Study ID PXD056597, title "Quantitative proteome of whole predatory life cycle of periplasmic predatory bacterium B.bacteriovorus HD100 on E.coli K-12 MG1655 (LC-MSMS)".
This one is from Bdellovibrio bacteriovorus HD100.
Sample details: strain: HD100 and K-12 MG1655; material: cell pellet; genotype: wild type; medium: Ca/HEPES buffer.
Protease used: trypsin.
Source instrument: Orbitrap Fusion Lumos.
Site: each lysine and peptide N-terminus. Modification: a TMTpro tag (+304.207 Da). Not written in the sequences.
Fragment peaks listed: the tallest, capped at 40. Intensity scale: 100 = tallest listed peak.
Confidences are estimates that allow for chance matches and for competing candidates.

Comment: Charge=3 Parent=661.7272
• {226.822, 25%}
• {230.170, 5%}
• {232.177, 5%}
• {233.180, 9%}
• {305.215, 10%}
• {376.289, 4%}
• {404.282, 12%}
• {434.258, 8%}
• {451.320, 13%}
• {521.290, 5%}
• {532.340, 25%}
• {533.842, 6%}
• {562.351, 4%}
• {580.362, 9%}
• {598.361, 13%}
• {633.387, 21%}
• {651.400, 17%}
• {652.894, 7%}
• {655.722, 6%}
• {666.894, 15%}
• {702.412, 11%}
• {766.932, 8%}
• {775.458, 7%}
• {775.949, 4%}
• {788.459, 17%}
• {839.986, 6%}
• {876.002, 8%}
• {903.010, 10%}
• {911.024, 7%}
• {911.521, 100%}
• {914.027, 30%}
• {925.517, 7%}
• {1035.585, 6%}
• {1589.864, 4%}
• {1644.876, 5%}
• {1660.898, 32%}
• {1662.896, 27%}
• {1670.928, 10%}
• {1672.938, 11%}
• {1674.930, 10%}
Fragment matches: 451.320 [y_1+ +K], 580.362 [y_2+ +E], 651.400 [y_3+ +A], 788.459 [y_4+ +H], 775.458 [y_8++], 434.258 [b_1+ +E], 521.290 [b_2+ +S], 533.842 [b_4++ +LK], 598.361 [b_5++ +E], 666.894 [b_6++ +H], 702.412 [b_7++ +A], 766.932 [b_8++ +E], 562.351 [y_2-H2O+], 633.387 [y_3-H2O+], 655.722 [prec-H2O+++], 305.215 [cleaved tag]
Plausible peptides: {"ESLKEHAEK": 0.99}
Modified residues: only the fixed ones; Elemental formula: C69[13C]21H150N16[15N]6O26; Monoisotopic mass: 1982.1618 Da; Precursor mass error: -1.0 ppm; Intensity explained: 32%; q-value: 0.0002; Protein's organism: Bdellovibrio bacteriovorus; Observed mass: 1982.160 Da; Residues the ladder does not order: L3-K4